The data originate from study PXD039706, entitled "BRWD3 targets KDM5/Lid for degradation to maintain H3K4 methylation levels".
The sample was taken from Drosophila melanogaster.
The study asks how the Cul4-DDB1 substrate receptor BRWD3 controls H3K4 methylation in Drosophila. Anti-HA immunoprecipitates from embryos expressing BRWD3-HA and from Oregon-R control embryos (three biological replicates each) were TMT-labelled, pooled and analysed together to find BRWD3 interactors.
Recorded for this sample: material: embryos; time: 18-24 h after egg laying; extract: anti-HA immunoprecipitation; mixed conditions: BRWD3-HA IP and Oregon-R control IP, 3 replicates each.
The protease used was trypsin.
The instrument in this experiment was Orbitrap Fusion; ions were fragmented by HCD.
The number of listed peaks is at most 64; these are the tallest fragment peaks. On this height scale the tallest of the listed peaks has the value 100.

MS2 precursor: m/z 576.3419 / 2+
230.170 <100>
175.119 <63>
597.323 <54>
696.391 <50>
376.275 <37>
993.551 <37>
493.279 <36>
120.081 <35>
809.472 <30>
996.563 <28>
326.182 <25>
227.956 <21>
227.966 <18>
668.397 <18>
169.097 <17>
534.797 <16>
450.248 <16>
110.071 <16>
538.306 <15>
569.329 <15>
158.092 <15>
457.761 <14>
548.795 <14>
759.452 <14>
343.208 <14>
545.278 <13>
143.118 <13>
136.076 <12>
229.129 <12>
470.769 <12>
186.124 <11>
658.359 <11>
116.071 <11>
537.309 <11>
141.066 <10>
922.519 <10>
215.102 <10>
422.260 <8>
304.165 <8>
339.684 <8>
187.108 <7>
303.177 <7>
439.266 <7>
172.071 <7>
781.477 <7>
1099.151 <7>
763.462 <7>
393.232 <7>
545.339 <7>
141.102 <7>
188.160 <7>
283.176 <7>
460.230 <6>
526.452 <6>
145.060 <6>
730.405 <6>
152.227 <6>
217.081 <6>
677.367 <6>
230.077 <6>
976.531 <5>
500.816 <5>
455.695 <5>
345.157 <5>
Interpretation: [TMT6plex]-YGFVLPAR (prob. 0.99)
Chemical formula: C53[13C]4H87N12[15N]O12
Source protein: LP17541p (Dmel\CG3108, Q9W475)
Species: Drosophila melanogaster
Observed mass: 1150.669 Da
Peak labels: imm F 120.081; imm Y 136.076; y1-NH3 158.092; y1 175.119; y2-NH3 229.129; tag ion 230.170; internal-GFV 304.165; y3-NH3 326.182; y3 343.208; b1 393.232; a2 422.260; y4-NH3 439.266; a3 569.329; b3 597.323; a4 668.397; b4 696.391; y7 759.452; a5 781.477; b5 809.472